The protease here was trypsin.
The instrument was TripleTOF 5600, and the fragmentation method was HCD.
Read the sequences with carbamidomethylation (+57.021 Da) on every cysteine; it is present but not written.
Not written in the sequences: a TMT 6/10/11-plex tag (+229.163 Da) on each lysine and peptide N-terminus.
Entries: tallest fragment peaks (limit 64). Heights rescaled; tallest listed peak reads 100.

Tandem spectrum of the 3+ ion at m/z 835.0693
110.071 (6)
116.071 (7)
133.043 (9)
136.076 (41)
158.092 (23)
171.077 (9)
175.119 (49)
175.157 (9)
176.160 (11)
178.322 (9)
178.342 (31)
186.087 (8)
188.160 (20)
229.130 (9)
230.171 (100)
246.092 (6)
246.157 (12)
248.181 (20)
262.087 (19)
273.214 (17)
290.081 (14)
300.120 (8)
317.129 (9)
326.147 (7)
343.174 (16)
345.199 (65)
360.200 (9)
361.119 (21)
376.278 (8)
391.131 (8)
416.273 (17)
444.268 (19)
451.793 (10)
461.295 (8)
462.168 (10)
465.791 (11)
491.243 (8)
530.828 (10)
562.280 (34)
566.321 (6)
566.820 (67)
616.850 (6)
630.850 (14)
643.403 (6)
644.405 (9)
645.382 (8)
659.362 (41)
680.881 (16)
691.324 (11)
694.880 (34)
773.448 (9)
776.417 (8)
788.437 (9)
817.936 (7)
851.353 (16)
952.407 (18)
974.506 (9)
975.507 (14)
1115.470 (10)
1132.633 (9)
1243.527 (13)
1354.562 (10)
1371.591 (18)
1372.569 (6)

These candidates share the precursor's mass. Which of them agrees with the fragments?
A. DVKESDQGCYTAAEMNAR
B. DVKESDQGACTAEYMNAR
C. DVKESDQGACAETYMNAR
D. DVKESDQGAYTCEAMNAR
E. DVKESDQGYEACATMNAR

D.

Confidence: high, 99%
Ions assigned:
175.12 y1
246.16 y2
360.20 y3
491.24 y4
562.28 y5
691.32 y6
851.35 y7
952.41 y8
1115.47 y9
1243.53 y11
1371.59 y12
345.20 b1
444.27 b2
465.79 b4++
1132.63 b6
566.82 b6++
630.85 b7++
659.36 b8++
694.88 b9++
776.42 b10++
158.09 y1-NH3
229.13 y2-NH3
343.17 y3-NH3
1354.56 y12-NH3
817.94 b11-H2O++
416.27 a2
186.09 internal-QG
246.09 internal-MN
262.09 internal-TC
290.08 internal-CE
317.13 internal-AMN
361.12 internal-CEA
391.13 internal-TCE
462.17 internal-TCEA
133.04 imm C(cam)
136.08 imm Y
230.17 cleaved tag